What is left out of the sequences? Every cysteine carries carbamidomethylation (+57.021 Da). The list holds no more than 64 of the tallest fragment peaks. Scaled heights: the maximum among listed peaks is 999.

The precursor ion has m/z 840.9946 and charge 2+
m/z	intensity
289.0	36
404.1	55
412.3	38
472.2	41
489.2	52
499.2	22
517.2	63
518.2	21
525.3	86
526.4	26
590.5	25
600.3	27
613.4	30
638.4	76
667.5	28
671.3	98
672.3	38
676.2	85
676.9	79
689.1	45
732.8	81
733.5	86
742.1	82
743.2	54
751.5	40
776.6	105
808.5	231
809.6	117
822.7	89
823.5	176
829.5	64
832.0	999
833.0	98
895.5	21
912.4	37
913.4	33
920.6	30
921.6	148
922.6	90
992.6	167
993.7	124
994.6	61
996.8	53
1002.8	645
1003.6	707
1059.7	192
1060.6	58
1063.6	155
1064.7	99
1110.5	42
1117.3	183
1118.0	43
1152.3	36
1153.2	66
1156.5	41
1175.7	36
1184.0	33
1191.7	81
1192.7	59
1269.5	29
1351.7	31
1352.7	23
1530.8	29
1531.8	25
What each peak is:
- 412.3: y3
- 472.2: b4-H2O
- 525.3: y4
- 526.4: y4 M+1
- 638.4: y5
- 671.3: b6-H2O
- 689.1: b6
- 732.8: y13++
- 733.5: y6-H2O
- 742.1: b7-H2O
- 751.5: y6
- 776.6: y14++
- 808.5: y7
- 809.6: y7 M+1
- 832.0: precursor-H2O++
- 912.4: b9-H2O
- 921.6: y8
- 922.6: y8 M+1
- 992.6: y9
- 993.7: y9 M+1
- 1063.6: y10
- 1064.7: y10 M+1
- 1156.5: b11
- 1191.7: y11
- 1192.7: y11 M+1
- 1351.7: y12
- 1352.7: y12 M+1
- 1530.8: b14
- 1531.8: b14 M+1
Best hit: ESLCQAALGLILK(+4)EK(+4)
Certainty: 0.99
Could also be: nothing close
Modified residues: a SILAC label on K13 and a SILAC label on K15; Elemental formula: C73H121[2H]8N19O23S; Share of listed intensity explained: 50%; Backbone bonds with an ion: 13 of 14; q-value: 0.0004; Protein match: Methylcrotonoyl-CoA carboxylase subunit alpha, mitochondrial (MCCC1, Q96RQ3); Measured neutral mass: 1679.975 Da; Stretches of unproven order: K13-E14

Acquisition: Species of origin: Homo sapiens. The study searches for cellular proteins that bind the interferon-induced antiviral protein MX2 in human 293T cells. Tagged MX2, MX1, the MX2 R11-13A mutant, GFP or GFP fused to the MX2 amino-terminal domain, or empty vector were over-expressed in cells labelled by 3-plex SILAC, affinity purified, pooled and compared by binding protein ratios. Experimental condition: strain: 293T; material: cell lysate; extract: streptavidin affinity purification. Digestion was done with trypsin. Instrument: LTQ Orbitrap Velos. Expect fragment mass errors of up to 0.5 m/z.